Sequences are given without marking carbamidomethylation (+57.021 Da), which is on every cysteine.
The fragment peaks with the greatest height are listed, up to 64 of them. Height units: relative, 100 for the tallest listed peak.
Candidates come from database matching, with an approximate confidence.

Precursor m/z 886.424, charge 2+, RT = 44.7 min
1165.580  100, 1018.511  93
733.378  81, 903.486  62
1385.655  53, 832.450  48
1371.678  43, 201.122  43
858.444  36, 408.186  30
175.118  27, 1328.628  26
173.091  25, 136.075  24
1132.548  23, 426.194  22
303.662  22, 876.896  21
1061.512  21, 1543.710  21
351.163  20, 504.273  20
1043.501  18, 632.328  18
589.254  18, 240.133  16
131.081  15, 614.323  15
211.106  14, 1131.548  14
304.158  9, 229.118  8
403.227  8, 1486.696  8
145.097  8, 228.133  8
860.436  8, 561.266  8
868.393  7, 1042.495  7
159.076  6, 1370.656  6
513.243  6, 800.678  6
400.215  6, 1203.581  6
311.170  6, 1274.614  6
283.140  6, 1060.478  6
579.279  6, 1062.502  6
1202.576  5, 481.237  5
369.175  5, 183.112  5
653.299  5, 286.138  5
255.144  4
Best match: EVGTGYFDAVTQTVER (99%)
Theoretical neutral mass: 1770.8424 Da | Share of listed intensity explained: 64% | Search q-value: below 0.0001 | Observed mass: 1770.833 Da | Order taken from the database: E1-V2
Marked peaks: 175.118 = y1, 304.158 = y2, 403.227 = y3, 504.273 = y4, 632.328 = y5, 733.378 = y6, 832.450 = y7, 903.486 = y8, 1018.511 = y9, 1165.580 = y10, 1328.628 = y11, 1385.655 = y12, 1486.696 = y13, 1543.710 = y14, 229.118 = b2, 286.138 = b3, 614.323 = y5-H2O, 211.106 = b2-H2O, 369.175 = b4-H2O, 426.194 = b5-H2O, 589.254 = b6-H2O, 201.122 = a2, 131.081 = GT-CO internal, 159.076 = GT internal, 400.215 = AVTQ internal, 136.075 = Imm-Y

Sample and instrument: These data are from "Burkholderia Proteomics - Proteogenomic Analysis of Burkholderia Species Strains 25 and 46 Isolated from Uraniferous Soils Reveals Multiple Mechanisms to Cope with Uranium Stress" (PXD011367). The material is from Burkholderia sp. H5.7(2011). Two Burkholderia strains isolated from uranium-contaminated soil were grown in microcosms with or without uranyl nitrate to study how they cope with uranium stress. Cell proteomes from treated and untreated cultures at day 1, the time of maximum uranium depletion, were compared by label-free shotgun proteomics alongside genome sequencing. Conditions of this sample: strain: SRS-46; genome: SAMN08567954; material: cells; treatment: uranyl nitrate; dose: 1000 µM uranium; time: 1 day; medium: 4 M medium with 0.04% yeast extract. The enzyme used for digestion was trypsin. Instrument | Q Exactive.